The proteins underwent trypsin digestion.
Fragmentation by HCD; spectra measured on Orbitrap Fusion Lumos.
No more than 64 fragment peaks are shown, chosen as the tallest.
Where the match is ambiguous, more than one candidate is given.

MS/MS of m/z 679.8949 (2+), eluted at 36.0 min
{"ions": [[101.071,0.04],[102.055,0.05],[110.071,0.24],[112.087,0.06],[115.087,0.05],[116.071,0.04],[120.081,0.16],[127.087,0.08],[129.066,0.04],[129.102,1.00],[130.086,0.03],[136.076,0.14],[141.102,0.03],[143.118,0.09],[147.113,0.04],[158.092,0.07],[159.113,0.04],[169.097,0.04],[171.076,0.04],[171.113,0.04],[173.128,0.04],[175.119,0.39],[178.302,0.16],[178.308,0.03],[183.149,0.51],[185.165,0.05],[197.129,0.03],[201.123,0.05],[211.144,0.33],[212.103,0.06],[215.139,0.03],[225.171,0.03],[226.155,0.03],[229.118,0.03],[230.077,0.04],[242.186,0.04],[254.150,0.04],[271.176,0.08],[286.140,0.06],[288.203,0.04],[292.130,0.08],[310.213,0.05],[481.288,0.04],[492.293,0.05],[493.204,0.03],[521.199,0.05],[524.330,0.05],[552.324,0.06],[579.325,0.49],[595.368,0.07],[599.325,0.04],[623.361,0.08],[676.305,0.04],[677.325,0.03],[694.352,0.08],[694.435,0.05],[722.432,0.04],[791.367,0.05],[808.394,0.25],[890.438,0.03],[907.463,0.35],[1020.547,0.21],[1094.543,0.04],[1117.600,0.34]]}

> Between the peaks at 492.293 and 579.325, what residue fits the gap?
For a gap of 87.032, the match is serine (S), with residue mass 87.032.

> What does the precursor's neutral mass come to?
The m/z less the proton mass (1.00728), all multiplied by 2, is 1357.775 Da.

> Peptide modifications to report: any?
The answer is no.

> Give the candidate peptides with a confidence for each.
{"LKPLVNDSGFIR": "confident"}

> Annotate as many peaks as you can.
112.087 is imm. R-NH3, 120.081 is imm. F, 158.092 is y1-NH3, 175.119 is y1, 242.186 is b2, 271.176 is y2-NH3, 288.203 is y2, 292.130 is int. SGF, 310.213 is int. PLV, 492.293 is y4, 579.325 is y5, 677.325 is y6-NH3, 694.352 is y6, 791.367 is y7-NH3, 808.394 is y7, 890.438 is y8-NH3, 907.463 is y8, 1020.547 is y9, 1117.600 is y10

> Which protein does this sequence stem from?
Alpha-1,4 glucan phosphorylase (O3P69_009645, A0AAW0SUC6), residues 522 to 533.